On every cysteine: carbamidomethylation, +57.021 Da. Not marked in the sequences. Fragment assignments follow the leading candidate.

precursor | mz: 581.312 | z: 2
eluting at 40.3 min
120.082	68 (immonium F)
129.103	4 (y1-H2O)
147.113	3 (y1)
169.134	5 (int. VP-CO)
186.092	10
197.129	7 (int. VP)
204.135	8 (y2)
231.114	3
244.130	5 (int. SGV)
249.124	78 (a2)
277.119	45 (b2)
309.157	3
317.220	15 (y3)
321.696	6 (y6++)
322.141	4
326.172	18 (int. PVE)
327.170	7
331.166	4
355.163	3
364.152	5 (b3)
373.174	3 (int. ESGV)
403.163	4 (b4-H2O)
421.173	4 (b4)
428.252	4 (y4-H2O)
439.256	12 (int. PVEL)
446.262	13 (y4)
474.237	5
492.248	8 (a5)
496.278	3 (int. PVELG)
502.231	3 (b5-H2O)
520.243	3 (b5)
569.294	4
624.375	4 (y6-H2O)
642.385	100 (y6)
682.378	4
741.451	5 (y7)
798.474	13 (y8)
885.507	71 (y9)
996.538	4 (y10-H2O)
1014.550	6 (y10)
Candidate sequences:
* FESGVPVELGK (confidence 99%)
Chemical formula: C53H84N12O17 | Matched intensity: 92% | Bonds covered: 9 of 10 | Protein match: Protein FAM13A (FAM13A, O94988) | Residues: 96-106 | Taxon: Homo sapiens | Precursor neutral mass: 1160.609 Da | Order not fixed by the main ion series: P6-V7

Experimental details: The sample was taken from Homo sapiens. Proteins were subjected to digestion with trypsin. Fragmentation was carried out by HCD.